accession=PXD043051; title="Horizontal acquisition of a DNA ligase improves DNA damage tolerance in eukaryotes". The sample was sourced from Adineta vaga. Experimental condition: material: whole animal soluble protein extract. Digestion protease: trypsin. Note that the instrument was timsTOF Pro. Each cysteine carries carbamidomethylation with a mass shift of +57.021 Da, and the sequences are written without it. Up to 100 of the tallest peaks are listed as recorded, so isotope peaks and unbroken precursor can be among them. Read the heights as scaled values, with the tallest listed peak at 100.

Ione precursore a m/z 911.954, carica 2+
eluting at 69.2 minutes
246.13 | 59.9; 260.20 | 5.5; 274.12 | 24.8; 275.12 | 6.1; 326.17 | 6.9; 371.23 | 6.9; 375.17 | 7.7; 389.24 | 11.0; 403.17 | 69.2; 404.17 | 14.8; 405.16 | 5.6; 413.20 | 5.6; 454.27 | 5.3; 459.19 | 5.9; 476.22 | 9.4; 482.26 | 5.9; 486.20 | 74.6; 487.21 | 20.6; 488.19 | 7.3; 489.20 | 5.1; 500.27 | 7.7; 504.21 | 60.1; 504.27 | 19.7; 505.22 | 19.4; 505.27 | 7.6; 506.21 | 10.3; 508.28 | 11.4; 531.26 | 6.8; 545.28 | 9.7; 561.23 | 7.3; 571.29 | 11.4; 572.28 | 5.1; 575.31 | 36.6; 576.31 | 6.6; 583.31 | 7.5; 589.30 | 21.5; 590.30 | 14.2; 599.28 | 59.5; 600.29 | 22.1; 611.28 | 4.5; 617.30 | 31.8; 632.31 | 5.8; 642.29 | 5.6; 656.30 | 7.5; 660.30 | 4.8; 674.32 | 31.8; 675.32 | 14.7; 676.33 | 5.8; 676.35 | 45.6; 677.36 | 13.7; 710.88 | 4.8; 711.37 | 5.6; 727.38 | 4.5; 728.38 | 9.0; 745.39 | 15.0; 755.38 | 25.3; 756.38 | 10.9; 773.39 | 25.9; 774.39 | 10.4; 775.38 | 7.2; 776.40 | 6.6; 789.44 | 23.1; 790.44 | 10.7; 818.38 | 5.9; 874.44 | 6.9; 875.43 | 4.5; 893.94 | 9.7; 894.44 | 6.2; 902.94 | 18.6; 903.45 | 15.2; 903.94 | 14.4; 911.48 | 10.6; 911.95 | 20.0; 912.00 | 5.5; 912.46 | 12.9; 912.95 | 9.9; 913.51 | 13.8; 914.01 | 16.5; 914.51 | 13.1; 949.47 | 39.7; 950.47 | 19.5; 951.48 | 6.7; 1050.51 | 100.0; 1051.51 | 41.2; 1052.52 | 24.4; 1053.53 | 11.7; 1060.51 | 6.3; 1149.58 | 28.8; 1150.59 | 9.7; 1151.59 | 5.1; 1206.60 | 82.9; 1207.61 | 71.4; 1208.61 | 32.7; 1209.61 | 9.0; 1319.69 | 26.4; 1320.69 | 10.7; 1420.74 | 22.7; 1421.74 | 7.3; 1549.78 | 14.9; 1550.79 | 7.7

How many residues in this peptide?
It contains 16 residues.

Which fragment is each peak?
- 246.13: a2
- 260.20: y2
- 274.12: b2
- 275.12: b2 isotope
- 371.23: y3-H2O
- 375.17: a3
- 389.24: y3
- 403.17: b3
- 404.17: b3 isotope
- 476.22: a4
- 486.20: b4-H2O
- 487.21: b4-H2O isotope
- 504.21: b4
- 504.27: y4
- 505.22: b4 isotope
- 505.27: y4 isotope
- 575.31: y5
- 576.31: y5 isotope
- 589.30: a5
- 590.30: a5 isotope
- 599.28: b5-H2O
- 600.29: b5-H2O isotope
- 617.30: b5
- 656.30: b6-H2O
- 674.32: b6
- 675.32: b6 isotope
- 676.33: b6 2nd isotope
- 676.35: y6
- 677.36: y6 isotope
- 745.39: a7
- 755.38: b7-H2O
- 756.38: b7-H2O isotope
- 773.39: b7
- 774.39: b7 isotope
- 789.44: y7
- 790.44: y7 isotope
- 874.44: b8
- 875.43: b8 isotope
- 902.94: precursor-H2O++
- 903.45: precursor-H2O++ isotope
- 903.94: precursor-H2O++ 2nd isotope
- 911.95: precursor++
- 912.46: precursor++ isotope
- 912.95: precursor++ 2nd isotope
- 949.47: y8
- 950.47: y8 isotope
- 951.48: y8 2nd isotope
- 1050.51: y9
- 1051.51: y9 isotope
- 1052.52: y9 2nd isotope
- 1053.53: y9 3rd isotope
- 1149.58: y10
- 1150.59: y10 isotope
- 1151.59: y10 2nd isotope
- 1206.60: y11
- 1207.61: y11 isotope
- 1208.61: y11 2nd isotope
- 1209.61: y11 3rd isotope
- 1319.69: y12
- 1320.69: y12 isotope
- 1420.74: y13
- 1421.74: y13 isotope
- 1549.78: y14
- 1550.79: y14 isotope

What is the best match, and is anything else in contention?
CIETLGVTCLTADELK (99%)

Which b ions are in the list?
b2, b3, b4, b5, b6, b7 and b8.